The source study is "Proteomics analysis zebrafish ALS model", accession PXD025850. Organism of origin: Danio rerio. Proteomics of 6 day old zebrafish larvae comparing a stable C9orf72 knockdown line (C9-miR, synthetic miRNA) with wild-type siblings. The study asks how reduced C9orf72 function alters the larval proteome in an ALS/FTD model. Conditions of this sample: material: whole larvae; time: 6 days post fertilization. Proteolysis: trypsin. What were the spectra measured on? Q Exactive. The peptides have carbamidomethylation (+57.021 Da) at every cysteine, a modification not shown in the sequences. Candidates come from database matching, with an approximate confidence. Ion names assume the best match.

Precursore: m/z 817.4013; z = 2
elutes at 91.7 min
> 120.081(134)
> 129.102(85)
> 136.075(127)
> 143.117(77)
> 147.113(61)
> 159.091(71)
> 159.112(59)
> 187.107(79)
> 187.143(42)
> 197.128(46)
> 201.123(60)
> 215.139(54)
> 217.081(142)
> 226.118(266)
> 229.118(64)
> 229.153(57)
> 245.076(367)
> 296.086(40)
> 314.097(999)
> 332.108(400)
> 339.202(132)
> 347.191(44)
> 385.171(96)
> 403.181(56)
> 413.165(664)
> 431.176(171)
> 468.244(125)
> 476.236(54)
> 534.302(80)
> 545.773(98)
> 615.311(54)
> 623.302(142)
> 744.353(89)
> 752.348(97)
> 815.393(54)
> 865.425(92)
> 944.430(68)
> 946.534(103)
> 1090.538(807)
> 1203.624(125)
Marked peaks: 147.113 y1 +K; 347.191 y3 +AE; 476.236 y4 +E; 623.302 y5 +F; 752.348 y6 +E; 865.425 y7 +I; 1090.538 y9 +PQ; 545.773 y9++; 1203.624 y10 +I; 245.076 b2 +DE; 332.108 b3 +S; 431.176 b4 +V; 129.102 y1-H2O; 314.097 b3-H2O; 413.165 b4-H2O; 217.081 a2; 403.181 a4; 159.112 int SV-CO; 187.107 int SV; 226.118 int PQ; 339.202 int IPQ; 468.244 int PQIE; 615.311 int PQIEF; 744.353 int PQIEFE; 120.081 Imm-F
Peptide matches:
  DESVIPQIEFEAEK - secure
Formula: C72H112N16O27
Calculated monoisotopic mass: 1632.7883 Da
Precursor mass error: -0.1 ppm
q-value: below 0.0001
Residues the ladder does not order: D1-E2, P6-Q7, A12-E13